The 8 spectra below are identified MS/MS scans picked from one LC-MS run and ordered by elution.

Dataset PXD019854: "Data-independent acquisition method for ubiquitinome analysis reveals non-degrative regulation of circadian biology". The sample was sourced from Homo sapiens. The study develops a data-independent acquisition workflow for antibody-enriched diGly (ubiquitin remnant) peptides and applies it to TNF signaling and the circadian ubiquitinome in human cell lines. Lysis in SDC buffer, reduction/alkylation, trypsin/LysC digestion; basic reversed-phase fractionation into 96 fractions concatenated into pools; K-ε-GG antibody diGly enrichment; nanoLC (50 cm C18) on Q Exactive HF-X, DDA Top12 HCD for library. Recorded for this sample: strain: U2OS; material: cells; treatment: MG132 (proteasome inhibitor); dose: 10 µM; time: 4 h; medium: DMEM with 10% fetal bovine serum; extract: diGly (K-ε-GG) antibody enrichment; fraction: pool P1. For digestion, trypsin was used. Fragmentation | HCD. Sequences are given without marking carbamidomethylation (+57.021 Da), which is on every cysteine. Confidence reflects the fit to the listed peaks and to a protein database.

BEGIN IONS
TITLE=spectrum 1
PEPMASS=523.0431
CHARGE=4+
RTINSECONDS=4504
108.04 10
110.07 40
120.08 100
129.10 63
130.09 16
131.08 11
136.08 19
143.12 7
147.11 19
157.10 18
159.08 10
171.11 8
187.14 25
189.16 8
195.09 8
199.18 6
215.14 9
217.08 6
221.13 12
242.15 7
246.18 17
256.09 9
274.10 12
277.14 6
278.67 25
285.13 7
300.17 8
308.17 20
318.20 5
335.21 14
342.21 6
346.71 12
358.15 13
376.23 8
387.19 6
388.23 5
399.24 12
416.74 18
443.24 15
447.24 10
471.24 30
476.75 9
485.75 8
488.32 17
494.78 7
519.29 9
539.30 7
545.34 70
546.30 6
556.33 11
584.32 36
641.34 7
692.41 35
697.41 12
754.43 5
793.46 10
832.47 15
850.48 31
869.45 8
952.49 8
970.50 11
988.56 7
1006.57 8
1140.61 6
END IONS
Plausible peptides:
- IGHYILGDTLGVGTFGK(+114.04)VK (confidence 0.99)
Interpreted peaks:
| m/z | ion |
|---|---|
| 110.07 | imm. H |
| 120.08 | imm. F |
| 129.10 | y1-H2O |
| 130.09 | y1-NH3 |
| 131.08 | internal-GT-CO |
| 136.08 | imm. Y |
| 143.12 | a2 |
| 147.11 | y1 |
| 157.10 | internal-GV |
| 159.08 | internal-GT |
| 171.11 | b2 |
| 187.14 | internal-TL-CO |
| 195.09 | internal-GH |
| 215.14 | internal-TL |
| 217.08 | internal-DT |
| 246.18 | y2 |
| 256.09 | internal-GDT-H2O |
| 274.10 | internal-GDT |
| 300.17 | internal-GK(+114.04) |
| 308.17 | b3 |
| 342.21 | internal-K(+114.04)V |
| 346.71 | y5(2+) |
| 358.15 | internal-GHY |
| 387.19 | internal-LGDT |
| 388.23 | y6-H2O(2+) |
| 399.24 | internal-GK(+114.04)V |
| 416.74 | y7-H2O(2+) |
| 443.24 | a4 |
| 447.24 | internal-FGK(+114.04) |
| 471.24 | b4 |
| 476.75 | b9-H2O(2+) |
| 485.75 | b9(2+) |
| 488.32 | y3 |
| 494.78 | y9-H2O(2+) |
| 545.34 | y4 |
| 546.30 | internal-FGK(+114.04)V |
| 556.33 | a5 |
| 584.32 | b5 |
| 692.41 | y5 |
| 697.41 | b6 |
| 754.43 | b7 |
| 793.46 | y6 |
| 832.47 | y7-H2O |
| 850.48 | y7 |
| 869.45 | b8 |
| 952.49 | b9-H2O |
| 970.50 | b9 |
| 988.56 | y9-H2O |
| 1006.57 | y9 |
| 1140.61 | b11 |

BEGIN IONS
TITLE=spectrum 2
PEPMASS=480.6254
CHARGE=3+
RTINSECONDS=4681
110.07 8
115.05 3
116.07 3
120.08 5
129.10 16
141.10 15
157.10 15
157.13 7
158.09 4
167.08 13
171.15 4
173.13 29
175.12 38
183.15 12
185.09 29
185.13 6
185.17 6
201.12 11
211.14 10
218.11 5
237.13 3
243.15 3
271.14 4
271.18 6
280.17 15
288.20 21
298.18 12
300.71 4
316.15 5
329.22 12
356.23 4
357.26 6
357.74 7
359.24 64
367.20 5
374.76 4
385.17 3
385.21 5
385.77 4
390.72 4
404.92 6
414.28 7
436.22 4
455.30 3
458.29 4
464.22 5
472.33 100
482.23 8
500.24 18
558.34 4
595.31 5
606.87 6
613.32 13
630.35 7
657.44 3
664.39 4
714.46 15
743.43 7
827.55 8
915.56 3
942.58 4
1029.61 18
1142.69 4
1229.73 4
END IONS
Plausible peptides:
- IPSISDLK(+114.04)LAIR (confidence 0.99)
Interpreted peaks:
| m/z | ion |
|---|---|
| 157.10 | internal-PS-CO |
| 157.13 | internal-LA-CO |
| 158.09 | y1-NH3 |
| 167.08 | internal-PS-H2O |
| 173.13 | internal-SI-CO |
| 175.12 | y1 |
| 183.15 | a2 |
| 185.09 | internal-PS |
| 185.13 | internal-LA |
| 201.12 | internal-SI |
| 211.14 | b2 |
| 271.18 | y2-NH3 |
| 280.17 | b3-H2O |
| 288.20 | y2 |
| 298.18 | b3 |
| 316.15 | internal-ISD |
| 356.23 | internal-LK(+114.04) |
| 357.74 | y5(2+) |
| 359.24 | y3 |
| 385.21 | internal-PSIS |
| 414.28 | y6(2+) |
| 455.30 | y4-NH3 |
| 472.33 | y4 |
| 500.24 | internal-PSISD |
| 595.31 | b6-H2O |
| 613.32 | b6 |
| 714.46 | y5 |
| 827.55 | y6 |
| 942.58 | y7 |
| 1029.61 | y8 |
| 1142.69 | y9 |
| 1229.73 | y10 |

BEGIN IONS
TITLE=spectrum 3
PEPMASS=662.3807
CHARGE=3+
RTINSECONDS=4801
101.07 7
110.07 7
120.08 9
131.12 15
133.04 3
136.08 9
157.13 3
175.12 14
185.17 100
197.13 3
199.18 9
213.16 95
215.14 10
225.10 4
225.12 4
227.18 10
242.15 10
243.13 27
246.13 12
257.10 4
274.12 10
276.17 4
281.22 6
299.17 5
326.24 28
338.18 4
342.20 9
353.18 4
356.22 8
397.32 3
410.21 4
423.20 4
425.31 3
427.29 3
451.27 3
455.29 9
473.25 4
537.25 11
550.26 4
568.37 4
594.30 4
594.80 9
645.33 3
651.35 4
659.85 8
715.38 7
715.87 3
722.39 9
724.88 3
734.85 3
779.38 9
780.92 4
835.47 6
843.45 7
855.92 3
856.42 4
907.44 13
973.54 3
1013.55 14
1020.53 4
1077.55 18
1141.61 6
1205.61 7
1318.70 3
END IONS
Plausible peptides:
- VLLVLELQGLQK(+114.04)NM(+15.99)TR (confidence 0.99)
Interpreted peaks:
| m/z | ion |
|---|---|
| 101.07 | imm. Q |
| 175.12 | y1 |
| 185.17 | a2 |
| 199.18 | internal-LL-CO |
| 213.16 | b2 |
| 215.14 | internal-LE-CO |
| 225.12 | internal-LE-H2O |
| 227.18 | internal-LL |
| 242.15 | internal-LQ |
| 243.13 | internal-LE |
| 276.17 | y2 |
| 299.17 | internal-LQG |
| 326.24 | b3 |
| 342.20 | internal-VLE |
| 356.22 | internal-LEL |
| 397.32 | a4 |
| 423.20 | y3 |
| 425.31 | b4 |
| 455.29 | internal-LVLE |
| 473.25 | y4-CH4SO |
| 537.25 | y4 |
| 594.30 | y9-H2O(2+) |
| 594.80 | y9-NH3(2+) |
| 659.85 | y10(2+) |
| 715.38 | y5-CH4SO |
| 779.38 | y5 |
| 780.92 | y12(2+) |
| 843.45 | y6-CH4SO |
| 907.44 | y6 |
| 1013.55 | y8-CH4SO |
| 1020.53 | y7 |
| 1077.55 | y8 |
| 1141.61 | y9-CH4SO |
| 1205.61 | y9 |
| 1318.70 | y10 |

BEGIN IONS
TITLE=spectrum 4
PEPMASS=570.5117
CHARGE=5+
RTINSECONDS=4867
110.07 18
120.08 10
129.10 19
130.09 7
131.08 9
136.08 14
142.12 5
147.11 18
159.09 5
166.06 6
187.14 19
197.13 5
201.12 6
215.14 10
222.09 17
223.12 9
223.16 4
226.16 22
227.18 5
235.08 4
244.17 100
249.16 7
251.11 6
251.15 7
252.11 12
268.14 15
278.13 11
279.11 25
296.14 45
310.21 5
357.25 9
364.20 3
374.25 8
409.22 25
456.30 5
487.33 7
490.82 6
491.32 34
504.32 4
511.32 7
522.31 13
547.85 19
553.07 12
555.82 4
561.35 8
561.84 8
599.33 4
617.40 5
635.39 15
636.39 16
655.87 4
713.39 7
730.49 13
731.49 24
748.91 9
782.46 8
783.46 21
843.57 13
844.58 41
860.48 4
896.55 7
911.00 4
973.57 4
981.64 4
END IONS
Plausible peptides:
- LTLYDIAHTPGVAADLSHIETK(+114.04)AAVK (confidence 0.90)
Interpreted peaks:
| m/z | ion |
|---|---|
| 110.07 | imm. H |
| 129.10 | y1-H2O |
| 130.09 | y1-NH3 |
| 136.08 | imm. Y |
| 147.11 | y1 |
| 187.14 | a2 |
| 197.13 | b2-H2O |
| 215.14 | b2 |
| 310.21 | b3-H2O |
| 555.82 | y9(2+) |
| 599.33 | y10(2+) |
| 655.87 | y11(2+) |
| 713.39 | y12(2+) |
| 748.91 | y13(2+) |
| 860.48 | y7 |
| 911.00 | y17(2+) |
| 973.57 | y8 |

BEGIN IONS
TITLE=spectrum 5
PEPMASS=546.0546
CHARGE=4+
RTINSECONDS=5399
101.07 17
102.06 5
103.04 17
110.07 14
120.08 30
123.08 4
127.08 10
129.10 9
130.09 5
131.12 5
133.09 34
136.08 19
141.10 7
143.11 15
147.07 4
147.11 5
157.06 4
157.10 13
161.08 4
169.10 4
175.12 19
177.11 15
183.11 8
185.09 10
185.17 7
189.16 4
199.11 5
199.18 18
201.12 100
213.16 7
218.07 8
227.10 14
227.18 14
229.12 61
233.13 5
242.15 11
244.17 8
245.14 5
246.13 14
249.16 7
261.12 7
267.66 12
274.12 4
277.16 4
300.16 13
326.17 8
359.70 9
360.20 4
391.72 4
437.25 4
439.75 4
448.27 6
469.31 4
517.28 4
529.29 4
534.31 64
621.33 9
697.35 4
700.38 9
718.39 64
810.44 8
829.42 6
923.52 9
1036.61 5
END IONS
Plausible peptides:
- DLAPEVEK(+114.04)LLLQPSPYVR (confidence 0.90)
Interpreted peaks:
| m/z | ion |
|---|---|
| 101.07 | imm. Q |
| 102.06 | imm. E |
| 136.08 | imm. Y |
| 141.10 | internal-AP-CO |
| 157.10 | internal-PS-CO |
| 169.10 | internal-AP |
| 175.12 | y1 |
| 185.09 | internal-PS |
| 199.11 | internal-PE-CO |
| 199.18 | internal-LL-CO |
| 201.12 | a2 |
| 227.10 | internal-PE |
| 227.18 | internal-LL |
| 229.12 | b2 |
| 233.13 | internal-PY-CO |
| 242.15 | internal-LQ |
| 261.12 | internal-PY |
| 267.66 | y4(2+) |
| 300.16 | b3 |
| 326.17 | internal-PEV |
| 359.70 | y6(2+) |
| 360.20 | internal-PYV |
| 437.25 | y3 |
| 469.31 | internal-K(+114.04)LL |
| 517.28 | y4-NH3 |
| 534.31 | y4 |
| 621.33 | y5 |
| 697.35 | internal-PEVEK(+114.04) |
| 700.38 | y6-H2O |
| 718.39 | y6 |
| 810.44 | internal-PEVEK(+114.04)L |
| 829.42 | y7-NH3 |

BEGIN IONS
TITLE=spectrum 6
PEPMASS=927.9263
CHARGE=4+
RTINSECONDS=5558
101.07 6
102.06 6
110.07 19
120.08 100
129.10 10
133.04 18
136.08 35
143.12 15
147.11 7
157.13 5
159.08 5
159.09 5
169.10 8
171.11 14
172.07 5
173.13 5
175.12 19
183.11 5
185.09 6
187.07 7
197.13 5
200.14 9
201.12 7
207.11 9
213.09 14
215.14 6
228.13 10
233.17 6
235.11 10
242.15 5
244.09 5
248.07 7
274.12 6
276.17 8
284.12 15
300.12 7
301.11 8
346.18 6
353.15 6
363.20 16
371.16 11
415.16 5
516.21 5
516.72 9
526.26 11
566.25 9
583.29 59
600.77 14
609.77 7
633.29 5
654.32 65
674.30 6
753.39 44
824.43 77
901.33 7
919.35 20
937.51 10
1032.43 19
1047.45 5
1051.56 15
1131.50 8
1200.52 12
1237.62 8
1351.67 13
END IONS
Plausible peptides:
- IGESEDCAGIVSFLCSPDASYVNGENIAVAGYSTR (confidence 0.90)
Interpreted peaks:
| m/z | ion |
|---|---|
| 102.06 | imm. E |
| 120.08 | imm. F |
| 133.04 | imm. C(cam) |
| 136.08 | imm. Y |
| 143.12 | a2 |
| 159.08 | internal-AS |
| 171.11 | b2 |
| 172.07 | internal-NG |
| 175.12 | y1 |
| 185.09 | internal-SP |
| 187.07 | internal-GE |
| 200.14 | internal-NI-CO |
| 207.11 | internal-SF-CO |
| 213.09 | internal-PD |
| 228.13 | internal-NI |
| 235.11 | internal-SF |
| 242.15 | internal-AGI |
| 244.09 | internal-EN |
| 248.07 | internal-CS |
| 274.12 | internal-LC |
| 276.17 | y2 |
| 284.12 | internal-PDA |
| 300.12 | internal-SPD |
| 301.11 | internal-NGE |
| 346.18 | y3-NH3 |
| 363.20 | y3 |
| 371.16 | internal-SPDA |
| 415.16 | internal-NGEN |
| 526.26 | y4 |
| 566.25 | y5-NH3 |
| 583.29 | y5 |
| 633.29 | internal-PDASYV |
| 654.32 | y6 |
| 753.39 | y7 |
| 824.43 | y8 |
| 901.33 | b9-H2O |
| 919.35 | b9 |
| 937.51 | y9 |
| 1032.43 | b10 |
| 1051.56 | y10 |
| 1131.50 | b11 |
| 1200.52 | b12-H2O |
| 1237.62 | y12 |
| 1351.67 | y13 |

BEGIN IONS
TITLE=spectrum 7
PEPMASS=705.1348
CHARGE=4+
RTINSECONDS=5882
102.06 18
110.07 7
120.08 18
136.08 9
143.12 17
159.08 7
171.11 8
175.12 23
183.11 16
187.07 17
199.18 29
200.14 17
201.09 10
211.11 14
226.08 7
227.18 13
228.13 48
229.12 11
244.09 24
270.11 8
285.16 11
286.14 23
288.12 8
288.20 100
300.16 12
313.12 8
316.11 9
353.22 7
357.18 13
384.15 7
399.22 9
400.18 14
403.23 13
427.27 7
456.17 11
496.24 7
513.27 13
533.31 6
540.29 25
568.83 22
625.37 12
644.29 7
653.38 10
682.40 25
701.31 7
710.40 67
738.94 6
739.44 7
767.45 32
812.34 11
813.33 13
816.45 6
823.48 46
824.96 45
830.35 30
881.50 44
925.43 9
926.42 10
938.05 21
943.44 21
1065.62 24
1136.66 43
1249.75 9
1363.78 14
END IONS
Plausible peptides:
- INESAEGEIIIDGINIAK(+114.04)IGLHDLR (confidence 0.99)
Interpreted peaks:
| m/z | ion |
|---|---|
| 102.06 | imm. E |
| 110.07 | imm. H |
| 143.12 | internal-GI-CO |
| 159.08 | internal-SA |
| 171.11 | internal-GI |
| 175.12 | y1 |
| 187.07 | internal-EG |
| 199.18 | internal-II-CO |
| 200.14 | a2 |
| 201.09 | internal-AE |
| 211.11 | b2-NH3 |
| 226.08 | internal-NE-H2O |
| 227.18 | internal-II |
| 228.13 | b2 |
| 229.12 | internal-ID |
| 244.09 | internal-NE |
| 270.11 | internal-ESA-H2O |
| 285.16 | internal-GIN |
| 286.14 | internal-IDG |
| 288.12 | internal-ESA |
| 288.20 | y2 |
| 300.16 | internal-GEI |
| 316.11 | internal-EGE |
| 357.18 | b3 |
| 399.22 | internal-IIDG |
| 400.18 | internal-DGIN |
| 403.23 | y3 |
| 427.27 | internal-IAK(+114.04) |
| 533.31 | y8(2+) |
| 540.29 | y4 |
| 568.83 | y9(2+) |
| 625.37 | y10(2+) |
| 644.29 | b6 |
| 653.38 | y5 |
| 682.40 | y11(2+) |
| 701.31 | b7 |
| 710.40 | y6 |
| 738.94 | y12(2+) |
| 739.44 | y12(2+) iso1 |
| 767.45 | y13(2+) |
| 812.34 | b8-H2O |
| 813.33 | b8-NH3 |
| 816.45 | y14-NH3(2+) |
| 823.48 | y7 |
| 824.96 | y14(2+) |
| 830.35 | b8 |
| 881.50 | y15(2+) |
| 925.43 | b9-H2O |
| 926.42 | b9-NH3 |
| 938.05 | y16(2+) |
| 943.44 | b9 |
| 1065.62 | y8 |
| 1136.66 | y9 |
| 1249.75 | y10 |
| 1363.78 | y11 |

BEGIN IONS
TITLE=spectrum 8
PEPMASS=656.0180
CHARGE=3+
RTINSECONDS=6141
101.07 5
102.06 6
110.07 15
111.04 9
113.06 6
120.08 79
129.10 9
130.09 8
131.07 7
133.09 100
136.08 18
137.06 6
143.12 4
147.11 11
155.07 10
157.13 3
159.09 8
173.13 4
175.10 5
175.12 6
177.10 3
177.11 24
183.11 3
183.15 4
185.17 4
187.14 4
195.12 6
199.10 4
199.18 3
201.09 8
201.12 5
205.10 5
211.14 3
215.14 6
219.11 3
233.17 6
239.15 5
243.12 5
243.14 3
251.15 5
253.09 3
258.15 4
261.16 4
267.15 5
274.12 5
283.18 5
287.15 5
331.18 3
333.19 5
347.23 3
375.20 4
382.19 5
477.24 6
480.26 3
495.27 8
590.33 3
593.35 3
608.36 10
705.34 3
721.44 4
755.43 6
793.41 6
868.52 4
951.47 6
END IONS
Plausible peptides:
- LPFHLIFFGTAQNFWK (confidence 0.99)
Interpreted peaks:
| m/z | ion |
|---|---|
| 101.07 | imm. Q |
| 110.07 | imm. H |
| 120.08 | imm. F |
| 129.10 | y1-H2O |
| 130.09 | y1-NH3 |
| 147.11 | y1 |
| 159.09 | imm. W |
| 183.15 | a2 |
| 211.14 | b2 |
| 333.19 | y2 |
| 382.19 | internal-PFH |
| 480.26 | y3 |
| 495.27 | b4 |
| 608.36 | b5 |
| 705.34 | y5-NH3 |
| 721.44 | b6 |
| 755.43 | internal-PFHLIF |
| 793.41 | y6 |
| 868.52 | b7 |
| 951.47 | y8 |